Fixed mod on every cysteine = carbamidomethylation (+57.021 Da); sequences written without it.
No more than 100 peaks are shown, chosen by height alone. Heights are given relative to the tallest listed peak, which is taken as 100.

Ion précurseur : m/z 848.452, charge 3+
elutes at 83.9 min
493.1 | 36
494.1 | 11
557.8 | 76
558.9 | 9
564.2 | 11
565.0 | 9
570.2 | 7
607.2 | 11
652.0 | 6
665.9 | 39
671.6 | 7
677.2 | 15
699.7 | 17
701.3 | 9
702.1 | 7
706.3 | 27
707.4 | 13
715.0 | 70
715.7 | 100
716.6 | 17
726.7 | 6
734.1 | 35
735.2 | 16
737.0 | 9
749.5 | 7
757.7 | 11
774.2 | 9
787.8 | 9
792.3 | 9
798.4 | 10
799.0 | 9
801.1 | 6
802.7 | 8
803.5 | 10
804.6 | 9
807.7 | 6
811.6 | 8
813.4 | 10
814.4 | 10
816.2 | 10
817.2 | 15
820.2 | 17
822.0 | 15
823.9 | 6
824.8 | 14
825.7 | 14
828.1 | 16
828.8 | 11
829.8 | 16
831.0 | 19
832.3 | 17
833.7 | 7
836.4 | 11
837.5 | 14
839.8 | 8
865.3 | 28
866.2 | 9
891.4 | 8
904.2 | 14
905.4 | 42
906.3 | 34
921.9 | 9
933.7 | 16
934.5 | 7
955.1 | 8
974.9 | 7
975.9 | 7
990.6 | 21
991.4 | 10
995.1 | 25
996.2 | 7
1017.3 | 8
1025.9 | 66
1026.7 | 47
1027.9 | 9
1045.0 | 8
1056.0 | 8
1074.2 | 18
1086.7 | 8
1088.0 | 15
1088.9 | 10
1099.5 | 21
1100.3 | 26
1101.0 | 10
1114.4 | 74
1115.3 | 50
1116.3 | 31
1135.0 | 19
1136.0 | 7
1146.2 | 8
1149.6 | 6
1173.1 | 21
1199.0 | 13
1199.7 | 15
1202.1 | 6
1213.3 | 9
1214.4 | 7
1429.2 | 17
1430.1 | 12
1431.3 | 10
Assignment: DSGFFGGHGIVGAQVPLGIGLAFAQK (confidence 0.99)
PTMs: none; Molecular formula: C118H179N31O32; Bonds covered: 12 of 25; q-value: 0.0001; Measured neutral mass: 2542.334 Da
Labelled peaks:
b15++: 715.7
y11++: 557.8
y11: 1114.4
b22++: 1025.9
y11 isotope: 1115.3
b19++: 905.4
b14++: 665.9
y4: 493.1
y7: 734.1
b23++: 1099.5
b21++: 990.6
b24++: 1135.0
b11: 1074.2
b17++: 820.2
b20++: 933.7
y6: 677.2
y9: 904.2
b25++: 1199.0
y5: 564.2
y4 isotope: 494.1
y12: 1213.3
y10: 1017.3
b18-H2O++: 839.8

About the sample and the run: Digestion was done with trypsin. Fragment ions were generated by CID. Fragment m/z values are accurate only to about 0.5.